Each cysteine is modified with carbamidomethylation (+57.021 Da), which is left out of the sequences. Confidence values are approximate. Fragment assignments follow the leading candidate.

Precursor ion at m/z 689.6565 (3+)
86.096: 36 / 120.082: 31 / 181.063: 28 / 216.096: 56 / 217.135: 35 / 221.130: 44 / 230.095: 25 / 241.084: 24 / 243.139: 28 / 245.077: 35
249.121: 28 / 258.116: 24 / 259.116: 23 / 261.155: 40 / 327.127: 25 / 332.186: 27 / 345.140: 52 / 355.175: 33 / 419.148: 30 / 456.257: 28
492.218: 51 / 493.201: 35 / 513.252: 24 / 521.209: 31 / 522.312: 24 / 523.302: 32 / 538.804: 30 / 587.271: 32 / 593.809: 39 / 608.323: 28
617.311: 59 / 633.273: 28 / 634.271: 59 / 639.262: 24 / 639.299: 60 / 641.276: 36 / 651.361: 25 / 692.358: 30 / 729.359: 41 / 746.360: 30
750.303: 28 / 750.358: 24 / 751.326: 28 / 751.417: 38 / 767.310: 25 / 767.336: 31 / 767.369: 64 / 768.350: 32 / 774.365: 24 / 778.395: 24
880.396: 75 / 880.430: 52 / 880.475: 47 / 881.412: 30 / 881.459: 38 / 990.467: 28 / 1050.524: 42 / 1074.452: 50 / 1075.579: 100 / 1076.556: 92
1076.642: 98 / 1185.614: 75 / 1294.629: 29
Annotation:
  261.155 y_2 +NK
  332.186 y_3 +A
  492.218 y_4 +C
  639.299 y_5 +F
  767.336 y_6 +Q
  880.430 y_7 +L
  1050.524 y_9 +GL
  1294.629 y_11 +DE
  990.467 y_17++
  216.096 b_2 +SQ
  345.140 b_3 +E
  587.271 b_5 +LE
  1074.452 b_10
  327.127 b_3-H2O
  86.096 imm(L/I)
  120.082 imm(F)
Leading candidate: SQELESVDEGLLQFCANK
Confidence: 0.99
Modifications: only the fixed ones
Elemental formula: C87H139N23O33S
Monoisotopic mass: 2065.9626 Da
Mass error: -7.2 ppm
Intensity explained: 26%
Backbone bonds with an ion: 13 of 17
Order not shown by the fragments: L4-E5, S6-V7, D8-E9, N17-K18

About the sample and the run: Taxonomy: Homo sapiens. Shotgun proteome profiling of a human induced pluripotent stem cell line using a long monolithic silica C18 column without prefractionation. Replicate injections were measured to build a protein database; no experimental comparison is designed. Sample details: material: induced pluripotent stem cells; strain: 32R1-P32. Digestion enzyme: trypsin. The data come from TripleTOF 5600.